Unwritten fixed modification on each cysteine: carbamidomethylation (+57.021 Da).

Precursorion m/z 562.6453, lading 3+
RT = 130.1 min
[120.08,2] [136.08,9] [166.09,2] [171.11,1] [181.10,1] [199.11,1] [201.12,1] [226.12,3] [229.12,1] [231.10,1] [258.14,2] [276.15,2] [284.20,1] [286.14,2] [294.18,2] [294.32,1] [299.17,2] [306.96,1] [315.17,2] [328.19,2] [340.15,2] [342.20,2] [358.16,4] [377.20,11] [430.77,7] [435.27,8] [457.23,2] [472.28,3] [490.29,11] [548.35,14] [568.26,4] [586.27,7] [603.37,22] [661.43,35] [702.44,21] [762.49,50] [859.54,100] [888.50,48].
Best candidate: EEVLDLVDAVILTEK, 99%
Elemental formula: C75H128N16O27; Monoisotopic mass: 1684.9135 Da; Mass error: +0.3 ppm; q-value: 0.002; Source protein: Major vault protein (MVP, Q14764); Residues: 210-224; Species: Homo sapiens; Measured neutral mass: 1684.914 Da; Specificity: one end was not made by the enzyme; Order not fixed by the main ion series: E1-V3, L4-D5, L6-V7, D8-A9, E14-K15
Peak assignments:
ion	m/z
a2	231.10
y2-H2O	258.14
y2	276.15
int(AVI)	284.20
int(VDA)	286.14
int(VLD)	328.19
b3-H2O	340.15
int(EVL)	342.20
b3	358.16
y3	377.20
int(EVLD)	457.23
y4-H2O	472.28
y4	490.29
b5-H2O	568.26
b5	586.27
y5	603.37
y6	702.44
y8	888.50

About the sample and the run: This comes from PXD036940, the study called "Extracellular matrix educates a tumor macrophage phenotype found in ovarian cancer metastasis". The sample derives from Homo sapiens. Recorded for this sample: clinical group: ovarian cancer metastasis; extract: ECM enrichment, urea solubilization, trypsin digest. Enzymatic digestion was performed using trypsin. Run on Q Exactive.